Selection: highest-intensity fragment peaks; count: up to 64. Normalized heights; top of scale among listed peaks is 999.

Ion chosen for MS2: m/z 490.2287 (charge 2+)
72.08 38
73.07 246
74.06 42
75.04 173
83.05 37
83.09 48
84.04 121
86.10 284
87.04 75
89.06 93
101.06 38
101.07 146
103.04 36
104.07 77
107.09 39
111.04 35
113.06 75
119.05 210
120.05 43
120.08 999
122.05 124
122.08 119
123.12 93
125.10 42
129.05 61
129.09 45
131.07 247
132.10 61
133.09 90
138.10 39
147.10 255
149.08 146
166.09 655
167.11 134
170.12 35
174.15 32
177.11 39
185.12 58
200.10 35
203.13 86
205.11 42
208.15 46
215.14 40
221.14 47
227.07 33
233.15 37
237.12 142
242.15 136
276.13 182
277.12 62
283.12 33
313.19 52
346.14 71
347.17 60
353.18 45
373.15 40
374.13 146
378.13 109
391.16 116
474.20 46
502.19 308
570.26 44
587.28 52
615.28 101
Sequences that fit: {"[Gln->pyro-Glu]-QDFQIQAF": "confident"}
Modified residues: cyclisation to pyroglutamate on the N-terminus | Error: -1.9 ppm | Bond coverage: 6 of 7 | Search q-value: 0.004 | From protein: V-type proton ATPase subunit S1 (ATP6AP1, Q15904) | Position in protein: 398-405 | Order taken from the database: Q1-D2
Matched peaks: 166.09 = y1; 237.12 = y2; 227.07 = b2; 374.13 = b3; 502.19 = b4; 615.28 = b5; 347.17 = y3-H2O; 84.04 = a1; 346.14 = a3; 474.20 = a4; 587.28 = a5; 313.19 = int IQA; 391.16 = int DFQ; 86.10 = imm L/I; 101.07 = imm Q; 120.08 = imm F

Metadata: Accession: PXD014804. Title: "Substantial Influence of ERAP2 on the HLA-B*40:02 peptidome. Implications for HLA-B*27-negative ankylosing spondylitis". The sample was taken from Homo sapiens. Experimental condition: strain: HMy2.C1R transfected with HLA-B*40:02; material: B lymphoblastoid cells; extract: HLA class I-bound peptides (W6/32 immunoaffinity, acid elution). The peptides were analyzed without enzymatic digestion. Instrument and fragmentation method: Q Exactive, HCD.